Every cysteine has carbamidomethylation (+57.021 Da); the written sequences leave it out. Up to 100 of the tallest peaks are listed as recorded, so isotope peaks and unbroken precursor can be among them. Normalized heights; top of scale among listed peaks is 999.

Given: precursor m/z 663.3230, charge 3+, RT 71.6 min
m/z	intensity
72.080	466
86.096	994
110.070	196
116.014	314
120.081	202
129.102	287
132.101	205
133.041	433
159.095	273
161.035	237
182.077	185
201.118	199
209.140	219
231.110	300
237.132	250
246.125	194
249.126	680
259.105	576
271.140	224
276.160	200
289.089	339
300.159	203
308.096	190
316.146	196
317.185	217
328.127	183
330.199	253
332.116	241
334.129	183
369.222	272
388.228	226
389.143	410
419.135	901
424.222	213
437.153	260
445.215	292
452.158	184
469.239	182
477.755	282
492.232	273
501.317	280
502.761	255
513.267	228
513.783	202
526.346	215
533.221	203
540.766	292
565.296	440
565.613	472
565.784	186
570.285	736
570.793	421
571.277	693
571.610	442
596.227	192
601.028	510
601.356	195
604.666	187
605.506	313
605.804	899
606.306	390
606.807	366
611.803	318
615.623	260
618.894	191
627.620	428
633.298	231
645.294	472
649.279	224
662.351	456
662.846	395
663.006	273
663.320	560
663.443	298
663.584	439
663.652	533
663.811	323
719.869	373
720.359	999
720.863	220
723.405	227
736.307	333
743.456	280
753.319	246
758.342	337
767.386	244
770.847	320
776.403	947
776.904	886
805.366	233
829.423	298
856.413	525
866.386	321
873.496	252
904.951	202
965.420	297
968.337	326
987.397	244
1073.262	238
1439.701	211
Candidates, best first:
1) EFCLDLANAGCHVIAAAR: 99%
Precursor error: +3.4 ppm
Explained intensity: 40%
Bonds covered: 10 of 17
Peaks accounted for: immonium V 72.080 | immonium L/I 86.096 | immonium H 110.070 | immonium F 120.081 | immonium C(cam) 133.041 | a2 249.126 | b2-H2O 259.105 | y7^2+ 369.222 | y4 388.228 | b3-H2O 419.135 | b3 437.153 | y9-NH3^2+ 469.239 | y9^2+ 477.755 | y5 501.317 | y10^2+ 513.267 | y11^2+ 570.285 | y16^3+ 571.277 | y16^3+ isotope 571.610 | y12^2+ 605.804 | y12^2+ isotope 606.306 | y12^2+ 2nd isotope 606.807 | precursor^3+ 663.320 | precursor^3+ isotope 663.652 | y14^2+ 719.869 | y15-H2O^2+ 767.386 | y15^2+ 776.403 | y15^2+ isotope 776.904 | y16^2+ 856.413

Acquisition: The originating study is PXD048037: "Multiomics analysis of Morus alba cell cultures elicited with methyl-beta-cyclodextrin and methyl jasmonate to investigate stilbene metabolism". The sample was sourced from Morus alba. Sample details: material: suspension culture cells; extract: total protein, phenol extraction, tryptic digest; time: 24 h. The digesting enzyme was trypsin. Mass spectrometer: 6550 iFunnel Q-TOF LC/MS. Fragmentation method: CID.